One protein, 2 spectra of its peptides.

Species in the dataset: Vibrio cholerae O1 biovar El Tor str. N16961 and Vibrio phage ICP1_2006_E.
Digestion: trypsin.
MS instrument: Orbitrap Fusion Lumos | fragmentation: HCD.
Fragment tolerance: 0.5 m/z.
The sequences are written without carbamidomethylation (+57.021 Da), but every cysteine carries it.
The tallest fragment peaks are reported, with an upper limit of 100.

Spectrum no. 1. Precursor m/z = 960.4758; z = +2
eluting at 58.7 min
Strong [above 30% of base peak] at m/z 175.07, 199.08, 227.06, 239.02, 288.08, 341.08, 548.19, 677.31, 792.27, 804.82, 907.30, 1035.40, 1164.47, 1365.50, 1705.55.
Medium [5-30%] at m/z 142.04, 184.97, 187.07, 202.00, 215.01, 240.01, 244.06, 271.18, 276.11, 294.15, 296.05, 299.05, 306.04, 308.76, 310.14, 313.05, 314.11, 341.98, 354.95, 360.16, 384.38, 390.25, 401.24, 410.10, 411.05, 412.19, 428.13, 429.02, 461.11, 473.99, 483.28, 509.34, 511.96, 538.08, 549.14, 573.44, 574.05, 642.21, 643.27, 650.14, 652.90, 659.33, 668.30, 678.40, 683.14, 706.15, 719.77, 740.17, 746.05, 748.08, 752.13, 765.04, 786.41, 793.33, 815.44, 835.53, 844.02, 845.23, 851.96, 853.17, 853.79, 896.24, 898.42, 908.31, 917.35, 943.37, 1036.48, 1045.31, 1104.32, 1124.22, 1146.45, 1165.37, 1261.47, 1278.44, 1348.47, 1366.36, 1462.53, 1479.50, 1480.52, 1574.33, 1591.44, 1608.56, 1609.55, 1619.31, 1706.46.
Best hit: ITPENSNEKDDEFIIR
Confidence in the match: 99%
Annotated peaks: y5 = 677.31, y6 = 792.27, y1 = 175.07, y7 = 907.30, y8 = 1035.40, y4 = 548.19, y14 = 1705.55, y9 = 1164.47, y11 = 1365.50, y13++ = 804.82, y2 = 288.08, y5 13C = 678.40, y7 13C = 908.31, y12 = 1479.50, y3 = 401.24, y10 = 1278.44, y6 13C = 793.33, a2 = 187.07, y10-NH3 = 1261.47, y12-NH3 = 1462.53, y11-NH3 = 1348.47, y9-H2O = 1146.45, y12 13C = 1480.52, y11 13C = 1366.36, y9 13C = 1165.37, b6 = 642.21, y13 = 1608.56, y4 13C = 549.14, y8 13C = 1036.48, b2 = 215.01, b5-NH3 = 538.08, y14 13C = 1706.46, y12++ = 740.17

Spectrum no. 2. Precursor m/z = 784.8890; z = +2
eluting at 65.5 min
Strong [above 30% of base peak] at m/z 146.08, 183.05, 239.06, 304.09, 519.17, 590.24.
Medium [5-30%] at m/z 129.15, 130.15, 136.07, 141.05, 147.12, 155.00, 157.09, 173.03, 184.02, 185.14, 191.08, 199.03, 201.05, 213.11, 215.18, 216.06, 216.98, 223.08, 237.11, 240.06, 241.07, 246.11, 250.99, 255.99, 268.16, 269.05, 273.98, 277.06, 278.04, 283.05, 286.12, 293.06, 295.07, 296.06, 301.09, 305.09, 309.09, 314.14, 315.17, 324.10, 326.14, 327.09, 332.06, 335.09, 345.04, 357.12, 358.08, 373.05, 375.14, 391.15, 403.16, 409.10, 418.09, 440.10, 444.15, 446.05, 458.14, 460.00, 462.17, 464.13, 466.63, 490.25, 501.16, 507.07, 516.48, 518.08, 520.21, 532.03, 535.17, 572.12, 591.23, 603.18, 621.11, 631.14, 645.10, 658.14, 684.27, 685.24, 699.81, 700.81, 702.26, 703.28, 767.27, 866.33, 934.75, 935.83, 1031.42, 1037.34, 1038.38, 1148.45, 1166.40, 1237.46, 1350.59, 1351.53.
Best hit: W(diox)LAEGNYLAGSEVK
Confidence in the match: 90%
Annotated peaks: a2 = 304.09, y6 = 590.24, y5 = 519.17, y7 or b6 = 703.28, b6-H2O = 685.24, y2 = 246.11, y10 = 1037.34, y12 = 1237.46, b7 or y8 = 866.33, b2-H2O = 314.14, y4 = 462.17, imm(Y) = 136.07, y6 13C = 591.23, y13 = 1350.59, y3-H2O = 357.12, y5-H2O = 501.16, b3 = 403.16, y5 13C = 520.21, y13 13C = 1351.53, y10 13C = 1038.38, a1 = 191.08, y11-H2O = 1148.45, b2 = 332.06, y4-H2O = 444.15, b4 = 532.03

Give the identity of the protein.
Uncharacterized protein ORF70 (ORF70, F1D192, Vibrio phage).

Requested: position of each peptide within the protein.
ITPENSNEKDDEFIIR (7-22), WLAEGNYLAGSEVK (44-57).

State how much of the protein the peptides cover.
They cover 8% of the protein, 30 of its 355 residues.